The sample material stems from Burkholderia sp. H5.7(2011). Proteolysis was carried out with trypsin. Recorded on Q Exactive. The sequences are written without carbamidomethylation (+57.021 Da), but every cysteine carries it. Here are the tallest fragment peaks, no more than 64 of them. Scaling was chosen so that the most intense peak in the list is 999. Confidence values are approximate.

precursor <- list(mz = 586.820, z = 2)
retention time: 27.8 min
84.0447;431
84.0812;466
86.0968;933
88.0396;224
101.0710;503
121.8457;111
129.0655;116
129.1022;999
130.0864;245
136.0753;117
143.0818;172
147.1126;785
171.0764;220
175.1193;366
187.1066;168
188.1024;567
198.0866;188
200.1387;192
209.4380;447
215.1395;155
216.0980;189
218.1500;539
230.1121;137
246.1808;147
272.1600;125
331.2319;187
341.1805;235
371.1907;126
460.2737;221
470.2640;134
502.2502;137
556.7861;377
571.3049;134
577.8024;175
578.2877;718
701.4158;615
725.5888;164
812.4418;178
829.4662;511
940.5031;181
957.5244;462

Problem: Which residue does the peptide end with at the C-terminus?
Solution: Lysine (K).

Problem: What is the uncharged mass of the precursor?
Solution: Mass (neutral) 1171.625 Da, computed as (m/z − 1.00728) × 2.

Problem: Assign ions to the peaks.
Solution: 147.1126 (y1 +K); 218.1500 (y2 +A); 331.2319 (y3 +L); 460.2737 (y4 +E); 701.4158 (y6 +LQ); 829.4662 (y7 +Q); 957.5244 (y8 +Q); 216.0980 (b2 +NT); 129.1022 (y1-H2O); 130.0864 (y1-NH3); 200.1387 (y2-H2O); 571.3049 (y5-NH3); 812.4418 (y7-NH3); 940.5031 (y8-NH3); 470.2640 (y8-H2O 2+); 198.0866 (b2-H2O); 188.1024 (a2); 577.8024 (parent-H2O 2+); 230.1121 (int(TQ)); 371.1907 (int(LQE)); 84.0447 (Imm-E-H2O); 84.0812 (Imm-K-NH3); 86.0968 (Imm-L/I); 101.0710 (Imm-Q)

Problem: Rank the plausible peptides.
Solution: NTQQLQELAK, probability 99%

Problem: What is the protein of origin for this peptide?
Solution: Type VI secretion system contractile sheath small subunit (DM43_6206, A0AA88ZC04, Burkholderia cepacia), residues 153 to 162; the same sequence is also encoded elsewhere (other genes: 7).

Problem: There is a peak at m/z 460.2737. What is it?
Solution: That peak, m/z 460.2737, is y4: the last 4 residues (ELAK), charge 1+.

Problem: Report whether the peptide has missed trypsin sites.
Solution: The peptide contains none.

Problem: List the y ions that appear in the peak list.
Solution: y1, y2, y3, y4, y6, y7 and y8.